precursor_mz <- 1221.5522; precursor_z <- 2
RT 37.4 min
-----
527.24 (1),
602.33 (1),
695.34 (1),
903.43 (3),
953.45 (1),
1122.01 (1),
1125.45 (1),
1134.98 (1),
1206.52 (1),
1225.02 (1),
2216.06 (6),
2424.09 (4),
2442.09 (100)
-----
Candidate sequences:
1) GTLEGC(cam)SVVSESPADM(ox)GFGDAAIR (prob. 60%)
2) something else (prob. 40%)
Precursor neutral mass: 2441.090 Da
Assigned peaks: {"parent": 2442.09, "b9": 903.43, "y9": 953.45, "b12": 1206.52, "y6": 602.33}

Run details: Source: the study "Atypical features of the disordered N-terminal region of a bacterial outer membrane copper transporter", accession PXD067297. The sample was sourced from Caulobacter vibrioides NA1000. Conditions of this sample: strain: NA1000; medium: PYE. Enzyme: trypsin. MS/MS acquired on timsTOF Pro.